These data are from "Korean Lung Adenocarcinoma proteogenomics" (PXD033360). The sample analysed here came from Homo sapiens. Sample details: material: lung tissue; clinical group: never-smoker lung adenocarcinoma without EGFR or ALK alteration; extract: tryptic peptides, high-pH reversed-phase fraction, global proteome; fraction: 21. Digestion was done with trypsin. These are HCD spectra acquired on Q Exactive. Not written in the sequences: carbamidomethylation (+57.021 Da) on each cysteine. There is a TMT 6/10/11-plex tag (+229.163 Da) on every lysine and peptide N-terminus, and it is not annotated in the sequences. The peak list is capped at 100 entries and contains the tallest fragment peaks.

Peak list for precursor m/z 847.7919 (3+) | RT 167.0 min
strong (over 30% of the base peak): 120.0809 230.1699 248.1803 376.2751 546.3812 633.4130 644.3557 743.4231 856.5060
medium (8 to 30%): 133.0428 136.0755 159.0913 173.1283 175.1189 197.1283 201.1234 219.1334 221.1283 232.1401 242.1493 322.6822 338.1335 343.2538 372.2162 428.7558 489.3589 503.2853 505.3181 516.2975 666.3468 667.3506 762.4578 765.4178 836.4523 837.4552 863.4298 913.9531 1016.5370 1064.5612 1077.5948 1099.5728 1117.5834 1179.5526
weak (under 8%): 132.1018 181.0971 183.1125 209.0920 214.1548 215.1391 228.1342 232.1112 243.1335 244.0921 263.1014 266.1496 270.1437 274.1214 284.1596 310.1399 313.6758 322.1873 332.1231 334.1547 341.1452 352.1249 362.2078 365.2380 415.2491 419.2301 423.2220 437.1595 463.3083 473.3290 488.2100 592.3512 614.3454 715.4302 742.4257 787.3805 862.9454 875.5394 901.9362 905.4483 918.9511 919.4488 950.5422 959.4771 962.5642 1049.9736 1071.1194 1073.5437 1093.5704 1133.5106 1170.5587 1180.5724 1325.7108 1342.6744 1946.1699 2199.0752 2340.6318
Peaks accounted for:
- y1, 376.2751
- y2, 489.3589
- y3, 546.3812
- y4, 633.4130
- y5, 762.4578
- y6, 875.5394
- y7, 962.5642
- y8, 1077.5948
- y10, 1325.7108
- b2, 415.2491
- b3, 516.2975
- b4, 644.3557
- b5, 743.4231
- b6, 856.5060
- b7, 1016.5370
- b8, 1117.5834
- b8-H2O, 1099.5728
- a5, 715.4302
- immonium F, 120.0809
- immonium C(cam), 133.0428
- whole tag, 230.1699
Peptide: GQTQVLCTVTFDSLESGIK
How sure: near certain, 99%
Modified residues: only the fixed ones
Precursor error: -0.9 ppm
Share of listed intensity explained: 46%
Taxon: Homo sapiens